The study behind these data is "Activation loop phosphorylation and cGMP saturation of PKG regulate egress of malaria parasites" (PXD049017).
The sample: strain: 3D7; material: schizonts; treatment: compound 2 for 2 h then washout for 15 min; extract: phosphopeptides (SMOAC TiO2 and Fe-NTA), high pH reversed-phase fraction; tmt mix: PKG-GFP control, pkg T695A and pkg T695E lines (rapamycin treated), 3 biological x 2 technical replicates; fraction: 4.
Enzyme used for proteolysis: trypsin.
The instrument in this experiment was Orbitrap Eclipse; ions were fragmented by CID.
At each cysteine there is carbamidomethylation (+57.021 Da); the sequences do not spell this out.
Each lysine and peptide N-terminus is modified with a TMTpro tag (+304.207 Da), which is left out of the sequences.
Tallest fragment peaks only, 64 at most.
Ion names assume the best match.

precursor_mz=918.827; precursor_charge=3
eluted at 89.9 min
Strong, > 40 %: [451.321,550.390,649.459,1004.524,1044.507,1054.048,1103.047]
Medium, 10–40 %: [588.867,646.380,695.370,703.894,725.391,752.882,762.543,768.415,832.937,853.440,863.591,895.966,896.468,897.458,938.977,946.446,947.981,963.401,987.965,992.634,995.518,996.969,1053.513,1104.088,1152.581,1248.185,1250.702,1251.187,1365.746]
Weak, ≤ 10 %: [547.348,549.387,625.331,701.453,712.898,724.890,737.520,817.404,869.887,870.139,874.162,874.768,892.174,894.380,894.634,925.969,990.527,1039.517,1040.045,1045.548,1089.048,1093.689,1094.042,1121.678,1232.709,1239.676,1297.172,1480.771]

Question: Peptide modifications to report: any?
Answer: Yes. Mods: phosphorylation on T5.

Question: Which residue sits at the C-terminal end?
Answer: Residue: lysine (K).

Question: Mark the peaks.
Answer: 451.32 [y1], 550.39 [y2], 649.46 [y3], 762.54 [y4], 863.59 [y5], 992.63 [y6], 1121.68 [y7], 1365.75 [y9], 1480.77 [y10], 737.52 [b1], 1093.69 [b4], 547.35 [b4(2+)], 695.37 [b6(2+)], 752.88 [b7(2+)], 817.40 [b8(2+)], 946.45 [b10(2+)], 996.97 [b11(2+)], 1053.51 [b12(2+)], 1103.05 [b13(2+)], 1152.58 [b14(2+)], 1232.71 [y8-H2O], 588.87 [b5-H3PO4(2+)], 646.38 [b6-H3PO4(2+)], 703.89 [b7-H3PO4(2+)], 768.42 [b8-H3PO4(2+)], 832.94 [b9-H3PO4(2+)], 897.46 [b10-H3PO4(2+)], 947.98 [b11-H3PO4(2+)], 987.97 [b11-H2O(2+)], 1004.52 [b12-H3PO4(2+)], 1044.51 [b12-H2O(2+)], 1094.04 [b13-H2O(2+)]

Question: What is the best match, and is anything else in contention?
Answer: KNIET[+79.9663]DDEEETLVVK [0.99]

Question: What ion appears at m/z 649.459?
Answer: The ion y3 gives the peak at m/z 649.459; it corresponds to the last 3 residues (VVK), charge 1+.

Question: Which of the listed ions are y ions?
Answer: y1, y2, y3, y4, y5, y6, y7, y9 and y10.